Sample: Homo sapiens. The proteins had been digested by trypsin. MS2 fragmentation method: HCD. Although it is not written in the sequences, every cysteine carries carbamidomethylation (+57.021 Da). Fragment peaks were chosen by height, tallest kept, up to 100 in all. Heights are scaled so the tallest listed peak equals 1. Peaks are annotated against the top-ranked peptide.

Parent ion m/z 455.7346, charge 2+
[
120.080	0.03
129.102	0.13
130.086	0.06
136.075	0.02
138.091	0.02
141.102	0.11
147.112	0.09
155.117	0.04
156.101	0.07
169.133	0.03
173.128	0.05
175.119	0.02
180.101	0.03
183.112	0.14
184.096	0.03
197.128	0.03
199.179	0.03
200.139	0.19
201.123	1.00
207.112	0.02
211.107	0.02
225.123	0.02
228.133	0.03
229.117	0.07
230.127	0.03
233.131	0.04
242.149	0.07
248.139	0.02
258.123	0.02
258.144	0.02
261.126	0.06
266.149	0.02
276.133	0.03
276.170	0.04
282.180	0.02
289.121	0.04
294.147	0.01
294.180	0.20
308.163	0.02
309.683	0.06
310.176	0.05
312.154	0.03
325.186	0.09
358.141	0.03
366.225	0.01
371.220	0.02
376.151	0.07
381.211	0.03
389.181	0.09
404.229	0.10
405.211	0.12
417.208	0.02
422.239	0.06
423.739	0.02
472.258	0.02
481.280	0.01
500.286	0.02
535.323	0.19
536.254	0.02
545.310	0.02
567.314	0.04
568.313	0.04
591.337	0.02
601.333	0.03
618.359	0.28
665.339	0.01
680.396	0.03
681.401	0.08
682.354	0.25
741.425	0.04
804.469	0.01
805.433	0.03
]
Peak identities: y1+ +K (147.11); y2+ +F (294.18); y3+ +Q (422.24); y4+ +I (535.32); y5+ +M[Oxidation] (682.35); b2+ +DI (229.12); b3+ +M[Oxidation] (376.15); y1-H2O+ (129.10); y1-NH3+ (130.09); y2-H2O+ (276.17); y3-H2O+ (404.23); y3-NH3+ (405.21); y5-CH4SO+ (618.36); b2-H2O+ (211.11); b3-CH4SO+ (312.15); b3-H2O+ (358.14); a2+ (201.12); p-CH4SO++ (423.74); int IM[Oxidation]-CO (233.13); int IQ (242.15); int QF-CO (248.14); int IM[Oxidation] (261.13); int QF (276.13); int M[Oxidation]IQ (389.18); int M[Oxidation]IQF (536.25); imm(F) (120.08)
Likeliest peptide: DIM[Oxidation]IQFK
Probability: 0.99
Modifications: oxidation on M3; Molecular formula: C41H67N9O12S; Calculated mass: 909.4630 Da; Mass error: -9.2 ppm; Matched intensity: 64%; Species: Homo sapiens; Order not fixed by the main ion series: D1-I2